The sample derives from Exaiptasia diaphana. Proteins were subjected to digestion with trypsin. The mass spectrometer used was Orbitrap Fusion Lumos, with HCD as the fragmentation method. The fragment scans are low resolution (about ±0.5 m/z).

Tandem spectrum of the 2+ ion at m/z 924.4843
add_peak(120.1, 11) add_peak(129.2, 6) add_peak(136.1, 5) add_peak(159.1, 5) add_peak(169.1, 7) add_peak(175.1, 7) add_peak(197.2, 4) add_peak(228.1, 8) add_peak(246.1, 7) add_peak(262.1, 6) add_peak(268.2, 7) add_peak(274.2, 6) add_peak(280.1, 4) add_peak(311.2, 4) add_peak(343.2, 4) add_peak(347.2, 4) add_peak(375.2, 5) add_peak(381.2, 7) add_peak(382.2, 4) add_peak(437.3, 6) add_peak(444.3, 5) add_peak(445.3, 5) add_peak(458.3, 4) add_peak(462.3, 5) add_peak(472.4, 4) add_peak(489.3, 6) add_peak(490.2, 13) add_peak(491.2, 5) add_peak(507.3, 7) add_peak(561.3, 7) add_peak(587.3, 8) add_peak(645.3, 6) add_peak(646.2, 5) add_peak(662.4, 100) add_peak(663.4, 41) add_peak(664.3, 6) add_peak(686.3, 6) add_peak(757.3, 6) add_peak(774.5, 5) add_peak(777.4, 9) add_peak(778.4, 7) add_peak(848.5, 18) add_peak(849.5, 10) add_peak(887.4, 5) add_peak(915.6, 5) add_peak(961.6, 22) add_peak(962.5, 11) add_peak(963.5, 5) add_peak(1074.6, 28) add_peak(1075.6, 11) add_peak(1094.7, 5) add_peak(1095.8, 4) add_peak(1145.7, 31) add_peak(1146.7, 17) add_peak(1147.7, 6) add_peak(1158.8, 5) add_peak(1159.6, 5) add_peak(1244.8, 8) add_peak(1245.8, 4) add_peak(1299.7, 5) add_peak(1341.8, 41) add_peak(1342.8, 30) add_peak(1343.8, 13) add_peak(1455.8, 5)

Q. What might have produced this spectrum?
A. TGSFNPVALLADPQYVR - near certain, 99%

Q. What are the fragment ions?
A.
120.1: Imm-F
136.1: Imm-Y
159.1: b(2)
175.1: y(1)
228.1: b(3)-H2O
246.1: b(3)
274.2: y(2)
375.2: b(4)-H2O
437.3: y(3)
489.3: b(5)-H2O
490.2: b(5)-NH3
491.2: b(5)-NH3+i
507.3: b(5)
587.3: b(6)-NH3
645.3: y(5)-NH3
662.4: y(5)
663.4: y(5)+i
686.3: b(7)-NH3
757.3: b(8)-NH3
774.5: b(8)
777.4: y(6)
848.5: y(7)
849.5: y(7)+i
887.4: b(9)
915.6: precursor-H2O²⁺
961.6: y(8)
962.5: y(8)+i
1074.6: y(9)
1075.6: y(9)+i
1145.7: y(10)
1146.7: y(10)+i
1244.8: y(11)
1245.8: y(11)+i
1341.8: y(12)
1342.8: y(12)+i
1455.8: y(13)

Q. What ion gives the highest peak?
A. m/z 662.4 is assigned as y(5), that is, the last 5 residues (PQYVR), charge 1+.